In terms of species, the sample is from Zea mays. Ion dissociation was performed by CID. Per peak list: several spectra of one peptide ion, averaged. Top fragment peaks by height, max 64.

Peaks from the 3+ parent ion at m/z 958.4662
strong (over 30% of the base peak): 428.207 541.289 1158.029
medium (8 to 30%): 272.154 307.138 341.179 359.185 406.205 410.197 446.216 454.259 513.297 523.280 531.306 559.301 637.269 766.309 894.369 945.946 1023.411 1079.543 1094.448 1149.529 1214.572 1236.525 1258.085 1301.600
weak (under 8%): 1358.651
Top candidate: SALSSLPDVVVTHTMVAAAEGAEC[Carbamidomethyl]AVC[Carbamidomethyl]K
Reliability: probable
Molecular formula: C120H201N33O42S3; Theoretical neutral mass: 2872.3769 Da
Labelled peaks:
mz,ion
272.15,b3
307.14,y2
341.18,b4-H2O
359.19,b4
406.21,y3
428.21,b5-H2O
446.22,b5
531.31,a6
541.29,b6-H2O
559.30,b6
637.27,y5
766.31,y6
894.37,y8
1023.41,y9
1094.45,y10
1149.53,y22-NH3++
1158.03,y22++
1214.57,y23++
1236.53,y12
1258.09,y24++
1301.60,y25++